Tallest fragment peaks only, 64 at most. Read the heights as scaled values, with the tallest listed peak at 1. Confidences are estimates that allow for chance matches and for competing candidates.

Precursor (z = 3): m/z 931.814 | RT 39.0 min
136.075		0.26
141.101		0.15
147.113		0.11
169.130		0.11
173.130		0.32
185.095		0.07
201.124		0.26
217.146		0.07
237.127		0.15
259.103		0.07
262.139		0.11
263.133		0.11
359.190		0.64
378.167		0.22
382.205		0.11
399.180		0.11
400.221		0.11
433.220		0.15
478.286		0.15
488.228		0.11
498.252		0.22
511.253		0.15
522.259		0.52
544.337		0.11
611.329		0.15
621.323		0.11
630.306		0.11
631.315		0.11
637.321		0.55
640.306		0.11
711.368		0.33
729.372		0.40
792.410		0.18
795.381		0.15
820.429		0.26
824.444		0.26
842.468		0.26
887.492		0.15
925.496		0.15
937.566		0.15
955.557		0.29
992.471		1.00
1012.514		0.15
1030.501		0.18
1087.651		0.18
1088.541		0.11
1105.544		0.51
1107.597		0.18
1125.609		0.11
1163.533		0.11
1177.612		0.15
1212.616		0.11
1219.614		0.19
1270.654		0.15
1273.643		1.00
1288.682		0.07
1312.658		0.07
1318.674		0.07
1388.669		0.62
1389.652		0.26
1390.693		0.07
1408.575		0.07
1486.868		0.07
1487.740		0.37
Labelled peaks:
147.113,y1 +K
262.139,y2 +D
359.190,y3 +P
522.259,y4 +Y
621.323,y5 +V
820.429,y7 +AQ
992.471,y9 +GD
1105.544,y10 +L
1273.643,y12 +PA
637.321,y12^2+
1388.669,y13 +D
1487.740,y14 +V
201.124,b2 +TV
630.306,b6
729.372,b7 +V
842.468,b8 +I
955.557,b9 +I
488.228,y9-NH3^2+
1088.541,y10-NH3
399.180,b4-H2O
498.252,b5-H2O
711.368,b7-H2O
824.444,b8-H2O
1125.609,b11-H2O
1288.682,b12-H2O
173.130,a2
378.167,int YVD
400.221,int SVNV
136.075,immonium Y
What it could be:
1. TVESVNVIISTYVDPALGDAQVYPDK	99%
Chemical formula: C125H197N29O43 | Calculated mass: 2792.4120 Da | Bond coverage: 16 of 25 | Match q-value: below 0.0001 | Order not fixed by the main ion series: T1-V2, E3-N6, S10-Y12, P15-A16, G18-D19, A20-Q21

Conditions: Experimental condition: organism: Schwanniomyces etchellsii; strain: CECT 11406; material: yeast cells. Proteolysis: trypsin. Data acquired on TripleTOF 6600+.